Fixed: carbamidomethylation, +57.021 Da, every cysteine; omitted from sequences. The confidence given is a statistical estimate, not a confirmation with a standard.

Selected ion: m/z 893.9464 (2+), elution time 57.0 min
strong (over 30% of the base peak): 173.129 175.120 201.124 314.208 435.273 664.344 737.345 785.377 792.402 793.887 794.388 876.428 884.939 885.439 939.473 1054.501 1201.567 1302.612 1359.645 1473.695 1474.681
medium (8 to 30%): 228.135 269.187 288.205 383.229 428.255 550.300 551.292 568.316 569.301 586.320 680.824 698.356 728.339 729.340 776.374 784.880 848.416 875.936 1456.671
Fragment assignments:
1054.501,y8
201.124,b2
1201.567,y9
885.439,p-NH3(2+)
1359.645,y11
794.388,y13(2+) isotope
173.129,a2
939.473,y7
884.939,p-H2O(2+)
792.402,y6
664.344,y5
1473.695,y12
793.887,y13(2+)
314.208,b3
737.345,y12(2+)
785.377,y13-NH3(2+)
1302.612,y10
175.120,y1
435.273,y3
550.300,y4
784.880,y13-H2O(2+)
228.135,int LN
569.301,b6-NH3
288.205,y2
428.255,b4
848.416,b8
728.339,y12-H2O(2+)
568.316,b6-H2O
586.320,b6
Putative peptide: SLLNGTFDFQNDFLR [0.99]
Calculated monoisotopic mass: 1785.8686 Da; Mass error: +5.4 ppm; Matched intensity: 86%; Cleavages seen: 13 of 14; Source protein: Signal recognition particle receptor subunit alpha (SRPRA, P08240); Position in protein: 105-119; Taxon: Homo sapiens

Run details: Material from Homo sapiens was analysed. Ions fragmented via HCD.